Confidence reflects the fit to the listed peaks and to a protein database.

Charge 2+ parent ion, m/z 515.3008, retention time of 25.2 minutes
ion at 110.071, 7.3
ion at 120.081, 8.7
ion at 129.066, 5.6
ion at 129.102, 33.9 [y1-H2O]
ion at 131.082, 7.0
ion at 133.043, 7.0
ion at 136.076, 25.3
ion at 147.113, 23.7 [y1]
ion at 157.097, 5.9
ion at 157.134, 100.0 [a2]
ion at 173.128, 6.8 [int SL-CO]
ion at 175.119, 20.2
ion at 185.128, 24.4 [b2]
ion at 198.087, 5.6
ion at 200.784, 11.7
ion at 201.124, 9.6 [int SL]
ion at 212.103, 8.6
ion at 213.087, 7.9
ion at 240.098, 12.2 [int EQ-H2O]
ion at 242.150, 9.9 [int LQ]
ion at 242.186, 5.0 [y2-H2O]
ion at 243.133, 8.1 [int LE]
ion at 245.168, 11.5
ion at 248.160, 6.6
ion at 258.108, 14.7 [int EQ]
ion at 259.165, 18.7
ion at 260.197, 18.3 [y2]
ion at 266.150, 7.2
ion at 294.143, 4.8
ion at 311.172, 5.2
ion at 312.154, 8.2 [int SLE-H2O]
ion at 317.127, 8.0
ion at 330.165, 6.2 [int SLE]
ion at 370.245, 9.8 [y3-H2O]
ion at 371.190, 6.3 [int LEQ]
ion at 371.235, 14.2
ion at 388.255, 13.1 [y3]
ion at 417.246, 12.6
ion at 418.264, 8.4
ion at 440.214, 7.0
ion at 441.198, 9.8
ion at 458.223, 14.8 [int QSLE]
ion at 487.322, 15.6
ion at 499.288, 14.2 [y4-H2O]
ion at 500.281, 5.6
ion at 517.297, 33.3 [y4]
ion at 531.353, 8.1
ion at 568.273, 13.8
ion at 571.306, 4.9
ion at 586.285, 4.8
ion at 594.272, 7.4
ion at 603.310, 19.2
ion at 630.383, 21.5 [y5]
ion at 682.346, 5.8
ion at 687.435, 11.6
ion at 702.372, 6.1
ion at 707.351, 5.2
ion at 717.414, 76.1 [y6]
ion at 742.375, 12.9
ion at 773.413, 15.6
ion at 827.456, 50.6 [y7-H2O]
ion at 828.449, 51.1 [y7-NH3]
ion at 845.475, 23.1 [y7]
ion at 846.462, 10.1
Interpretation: ALQSLEQLK
Match confidence: 0.99
Could also be: none found
Modified residues: none
Calculated monoisotopic mass: 1028.5866 Da
Error: +0.4 ppm
Share of listed intensity explained: 61%
Bond coverage: 7 of 8
Observed mass: 1028.587 Da

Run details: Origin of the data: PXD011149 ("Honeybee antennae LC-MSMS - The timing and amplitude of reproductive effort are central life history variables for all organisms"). This one is from Apis mellifera. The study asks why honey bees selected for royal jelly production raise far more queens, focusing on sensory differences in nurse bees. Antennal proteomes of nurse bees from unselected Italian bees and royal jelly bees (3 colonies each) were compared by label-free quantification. Protein cleavage by trypsin. Spectra from Q Exactive.